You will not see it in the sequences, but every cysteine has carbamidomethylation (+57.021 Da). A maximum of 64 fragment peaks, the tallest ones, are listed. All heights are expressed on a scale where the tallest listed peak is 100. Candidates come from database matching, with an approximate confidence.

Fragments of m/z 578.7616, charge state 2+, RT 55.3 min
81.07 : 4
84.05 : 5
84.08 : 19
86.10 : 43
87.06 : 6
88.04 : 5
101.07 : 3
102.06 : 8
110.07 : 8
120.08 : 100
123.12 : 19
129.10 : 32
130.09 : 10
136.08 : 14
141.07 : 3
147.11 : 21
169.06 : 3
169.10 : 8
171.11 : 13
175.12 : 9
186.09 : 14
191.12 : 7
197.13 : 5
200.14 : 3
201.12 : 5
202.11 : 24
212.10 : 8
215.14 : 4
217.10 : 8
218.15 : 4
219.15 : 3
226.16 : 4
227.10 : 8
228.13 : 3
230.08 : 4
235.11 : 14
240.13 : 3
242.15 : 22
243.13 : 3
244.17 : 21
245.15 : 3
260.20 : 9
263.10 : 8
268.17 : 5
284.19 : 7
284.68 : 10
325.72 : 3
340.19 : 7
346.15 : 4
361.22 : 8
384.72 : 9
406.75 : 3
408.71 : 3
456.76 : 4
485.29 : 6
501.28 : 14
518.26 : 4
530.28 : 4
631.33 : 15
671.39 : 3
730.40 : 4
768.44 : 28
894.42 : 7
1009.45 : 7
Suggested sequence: FDDENFELK, 99%
PTMs: none; Chemical formula: C52H73N11O19; Monoisotopic mass: 1155.5084 Da; Bonds covered: 4 of 8; Source protein: Peptidyl-prolyl cis-trans isomerase (Esi_0026_0126, D8LJN2); Residues: 104-112; Species: Ectocarpus siliculosus
Peak labels: y1 (147.11), y2 (260.20), y7 (894.42), y8 (1009.45), b2 (263.10), y1-H2O (129.10), y1-NH3 (130.09), a2 (235.11), imm(E-H2O) (84.05), imm(K-NH3) (84.08), imm(L/I) (86.10), imm(N) (87.06), imm(D) (88.04), imm(E) (102.06), imm(F) (120.08)

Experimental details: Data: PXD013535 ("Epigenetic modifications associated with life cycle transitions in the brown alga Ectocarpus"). Sampled organism(s): Ectocarpus siliculosus. Recorded for this sample: strain: Ec32; material: histones from isolated nuclei; extract: acid-extracted histones, SDS-PAGE gel band, protease digest. The digesting enzyme was trypsin. Fragment spectra were generated by HCD and measured on Q Exactive HF-X.